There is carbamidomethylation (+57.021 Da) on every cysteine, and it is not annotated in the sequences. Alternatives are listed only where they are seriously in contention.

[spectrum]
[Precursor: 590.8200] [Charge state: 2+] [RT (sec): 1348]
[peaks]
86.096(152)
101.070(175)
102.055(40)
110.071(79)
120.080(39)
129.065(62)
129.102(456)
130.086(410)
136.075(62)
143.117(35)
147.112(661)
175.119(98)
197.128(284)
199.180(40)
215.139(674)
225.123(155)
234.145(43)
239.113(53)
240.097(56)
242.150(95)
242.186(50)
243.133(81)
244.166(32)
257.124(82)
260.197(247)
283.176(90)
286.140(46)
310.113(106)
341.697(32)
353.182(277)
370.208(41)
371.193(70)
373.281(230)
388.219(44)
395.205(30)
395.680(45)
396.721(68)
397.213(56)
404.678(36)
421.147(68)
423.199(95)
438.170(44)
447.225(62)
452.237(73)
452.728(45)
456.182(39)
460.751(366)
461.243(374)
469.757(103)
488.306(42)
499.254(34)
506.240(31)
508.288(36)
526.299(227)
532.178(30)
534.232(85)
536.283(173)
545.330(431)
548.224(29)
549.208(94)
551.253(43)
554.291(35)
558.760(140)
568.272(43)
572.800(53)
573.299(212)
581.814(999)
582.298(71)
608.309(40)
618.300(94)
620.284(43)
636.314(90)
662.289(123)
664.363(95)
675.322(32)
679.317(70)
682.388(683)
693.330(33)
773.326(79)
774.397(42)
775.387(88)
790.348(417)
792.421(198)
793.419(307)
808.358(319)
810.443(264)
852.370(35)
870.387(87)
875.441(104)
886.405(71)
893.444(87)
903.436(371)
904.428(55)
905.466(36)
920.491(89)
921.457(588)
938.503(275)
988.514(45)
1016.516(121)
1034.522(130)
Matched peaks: 147.11 y1; 260.20 y2; 373.28 y3; 488.31 y4; 545.33 y5; 682.39 y6; 341.70 y6++; 810.44 y7; 938.50 y8; 469.76 y8++; 526.30 y9++; 243.13 b2; 371.19 b3; 499.25 b4; 636.31 b5; 693.33 b6; 808.36 b7; 404.68 b7++; 1034.52 b9; 129.10 y1-H2O; 130.09 y1-NH3; 242.19 y2-H2O; 793.42 y7-NH3; 396.72 y7-H2O++; 397.21 y7-NH3++; 920.49 y8-H2O; 460.75 y8-H2O++; 461.24 y8-NH3++; 225.12 b2-H2O; 353.18 b3-H2O; 618.30 b5-H2O; 675.32 b6-H2O; 790.35 b7-H2O; 395.68 b7-H2O++; 903.44 b8-H2O; 1016.52 b9-H2O; 102.06 a1; 215.14 a2; 581.81 prec-H2O++; 582.30 prec-NH3++; 242.15 LQ internal; 257.12 QQ internal; 286.14 GDL internal; 310.11 HGD internal; 370.21 LQQ internal; 423.20 HGDL internal; 438.17 QHGD internal; 86.10 imm(L/I); 101.07 imm(Q); 110.07 imm(H)
Peptide: ELQQHGDLLK
Certainty: 99%
Molecular formula: C51H85N15O17 | Order not shown by the fragments: none

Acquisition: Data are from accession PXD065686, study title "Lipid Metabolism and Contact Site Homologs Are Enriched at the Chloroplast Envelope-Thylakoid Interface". Sample source (organism): Lathyrus oleraceus. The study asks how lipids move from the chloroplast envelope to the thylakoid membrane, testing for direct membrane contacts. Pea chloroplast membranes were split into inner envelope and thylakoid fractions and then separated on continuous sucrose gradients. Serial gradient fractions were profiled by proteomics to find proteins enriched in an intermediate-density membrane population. enzyme=trypsin. Mass spectrometer used: Orbitrap Eclipse.